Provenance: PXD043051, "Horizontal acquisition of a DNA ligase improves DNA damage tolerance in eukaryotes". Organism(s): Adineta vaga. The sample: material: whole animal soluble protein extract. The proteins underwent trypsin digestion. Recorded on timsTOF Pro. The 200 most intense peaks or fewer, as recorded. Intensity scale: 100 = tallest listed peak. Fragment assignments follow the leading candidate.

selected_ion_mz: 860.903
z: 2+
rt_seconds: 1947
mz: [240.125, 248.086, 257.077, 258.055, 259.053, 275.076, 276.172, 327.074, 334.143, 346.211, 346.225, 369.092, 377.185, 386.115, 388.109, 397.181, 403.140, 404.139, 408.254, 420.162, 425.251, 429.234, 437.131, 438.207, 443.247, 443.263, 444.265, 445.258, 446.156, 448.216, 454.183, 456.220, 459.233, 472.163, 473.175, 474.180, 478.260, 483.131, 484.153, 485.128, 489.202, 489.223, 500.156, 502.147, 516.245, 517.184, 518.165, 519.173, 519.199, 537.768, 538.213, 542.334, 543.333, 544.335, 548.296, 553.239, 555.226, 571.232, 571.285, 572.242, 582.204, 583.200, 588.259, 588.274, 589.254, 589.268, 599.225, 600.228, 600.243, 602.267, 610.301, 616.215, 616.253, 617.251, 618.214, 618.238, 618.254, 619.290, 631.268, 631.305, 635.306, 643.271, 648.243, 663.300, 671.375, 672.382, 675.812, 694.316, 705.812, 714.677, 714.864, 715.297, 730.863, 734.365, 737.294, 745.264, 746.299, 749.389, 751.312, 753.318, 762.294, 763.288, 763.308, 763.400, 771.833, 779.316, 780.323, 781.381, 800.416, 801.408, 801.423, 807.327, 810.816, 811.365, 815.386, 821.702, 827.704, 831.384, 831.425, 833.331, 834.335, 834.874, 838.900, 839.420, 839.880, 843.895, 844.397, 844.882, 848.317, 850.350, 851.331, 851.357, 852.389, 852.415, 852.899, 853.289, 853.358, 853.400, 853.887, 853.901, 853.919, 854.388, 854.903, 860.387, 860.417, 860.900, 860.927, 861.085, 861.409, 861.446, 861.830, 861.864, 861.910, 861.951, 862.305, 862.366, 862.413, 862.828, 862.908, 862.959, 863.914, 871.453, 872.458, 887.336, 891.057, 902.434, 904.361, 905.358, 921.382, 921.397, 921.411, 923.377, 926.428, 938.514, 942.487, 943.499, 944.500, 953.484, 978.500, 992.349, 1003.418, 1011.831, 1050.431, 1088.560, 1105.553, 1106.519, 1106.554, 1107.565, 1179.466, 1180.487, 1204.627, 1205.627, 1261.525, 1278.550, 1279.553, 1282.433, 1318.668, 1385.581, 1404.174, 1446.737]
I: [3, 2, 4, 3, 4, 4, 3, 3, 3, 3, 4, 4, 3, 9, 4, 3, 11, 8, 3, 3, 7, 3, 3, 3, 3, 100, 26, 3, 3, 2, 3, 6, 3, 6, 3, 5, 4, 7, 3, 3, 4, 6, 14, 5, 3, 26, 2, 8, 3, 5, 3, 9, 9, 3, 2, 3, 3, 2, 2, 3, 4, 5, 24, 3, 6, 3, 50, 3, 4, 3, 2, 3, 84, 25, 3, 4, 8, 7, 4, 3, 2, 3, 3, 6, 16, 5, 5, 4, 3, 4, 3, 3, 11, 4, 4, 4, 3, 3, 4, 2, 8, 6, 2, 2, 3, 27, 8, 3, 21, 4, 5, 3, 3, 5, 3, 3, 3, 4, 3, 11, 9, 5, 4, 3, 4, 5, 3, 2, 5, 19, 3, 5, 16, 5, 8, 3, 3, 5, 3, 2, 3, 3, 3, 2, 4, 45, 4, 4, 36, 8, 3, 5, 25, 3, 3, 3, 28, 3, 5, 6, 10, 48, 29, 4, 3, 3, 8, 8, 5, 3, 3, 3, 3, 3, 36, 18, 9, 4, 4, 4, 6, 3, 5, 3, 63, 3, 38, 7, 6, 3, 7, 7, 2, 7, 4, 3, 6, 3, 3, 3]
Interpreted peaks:
y4	346.211
y5 +P	443.263
y6 +V	542.334
y7 +E	671.375
y8 +E	800.416
y9 +A	871.453
y10 +A	942.487
y11 +Y	1105.553
y12 +V	1204.627
y13 +N	1318.668
y14 +Q	1446.737
b3 +C[+57.0215]NQ	403.140
b4 +N	517.184
b5 +V	616.253
b6 +Y	779.316
b7 +A	850.350
b8 +A	921.382
b9 +E	1050.431
b10 +E	1179.466
b11 +V	1278.550
y14-H2O 2+	714.864
b2-NH3	258.055
b3-NH3	386.115
b4-NH3	500.156
b5-NH3	599.225
b6-NH3	762.294
b7-NH3	833.331
b8-NH3	904.361
b11-NH3	1261.525
a5	588.259
prec-NH3 2+	852.389
prec 2+	860.900
internal NVY	377.185
internal NQNV	456.220
y5 M+1	444.265
a5 M+1	589.268
b5-NH3 M+1	600.228
b5 M+1	617.251
b5 M+2	618.254
y7 M+1	672.382
b6 M+1	780.323
y8 M+1	801.423
b7-NH3 M+1	834.335
b7 M+1	851.357
prec 2+ M+1	861.409
y9 M+1	872.458
b8-NH3 M+1	905.358
y11 M+1	1106.554
y11 M+2	1107.565
y12 M+1	1205.627
b11 M+1	1279.553
Rank 1: C[+57.0215]NQNVYAAEEVPAAGK
Match confidence: 99%
PTMs: carbamidomethylation on C1; Chemical formula: C72H113N21O26S; Calculated mass: 1719.7886 Da; Intensity explained: 60%; Cleavages seen: 11 of 15; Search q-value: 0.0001; Measured neutral mass: 1719.791 Da; Residues the ladder does not order: C1-N2, A13-K16